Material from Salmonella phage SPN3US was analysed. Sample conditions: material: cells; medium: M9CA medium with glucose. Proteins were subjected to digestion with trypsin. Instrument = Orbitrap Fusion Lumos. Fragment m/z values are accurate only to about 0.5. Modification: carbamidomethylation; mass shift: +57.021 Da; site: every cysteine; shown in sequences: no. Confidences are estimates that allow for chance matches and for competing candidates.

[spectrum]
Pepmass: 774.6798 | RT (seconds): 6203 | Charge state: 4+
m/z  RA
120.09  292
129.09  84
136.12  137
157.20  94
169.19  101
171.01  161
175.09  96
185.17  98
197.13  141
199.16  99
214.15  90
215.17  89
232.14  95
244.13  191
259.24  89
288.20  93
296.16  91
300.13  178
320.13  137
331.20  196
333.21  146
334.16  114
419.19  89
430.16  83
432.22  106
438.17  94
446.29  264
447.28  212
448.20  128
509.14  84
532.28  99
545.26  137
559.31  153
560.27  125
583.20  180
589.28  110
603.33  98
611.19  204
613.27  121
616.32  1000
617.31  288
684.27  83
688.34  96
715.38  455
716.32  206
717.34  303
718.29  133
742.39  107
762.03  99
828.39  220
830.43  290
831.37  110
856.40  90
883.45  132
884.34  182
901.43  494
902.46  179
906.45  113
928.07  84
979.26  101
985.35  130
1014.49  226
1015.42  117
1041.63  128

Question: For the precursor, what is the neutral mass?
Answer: By the relation M = (m/z − 1.00728) × 4, M is 3094.690 Da.

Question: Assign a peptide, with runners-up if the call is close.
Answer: LGEFIGVPHVLTTTSGSSANLLALTALTSPK
ID confidence: 99%
Runners-up: n/a

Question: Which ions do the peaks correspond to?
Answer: 120.09 immonium F | 129.09 y1-H2O | 171.01 b2 | 244.13 y2 | 300.13 b3 | 331.20 y3 | 419.19 a4 | 432.22 y4 | 532.28 a5 | 545.26 y5 | 589.28 a6 | 616.32 y6 | 688.34 a7 | 717.34 y7 | 718.29 y7 isotope | 830.43 y8 | 831.37 y8 isotope | 883.45 y9-H2O or b18-H2O^2+ | 901.43 y9 | 902.46 y9 isotope | 928.07 b19^2+ | 1014.49 y10 | 1015.42 y10 isotope | 1041.63 b21^2+

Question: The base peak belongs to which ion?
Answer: The peak at m/z 616.32 belongs to y6, i.e. the last 6 residues (ALTSPK), charge 1+.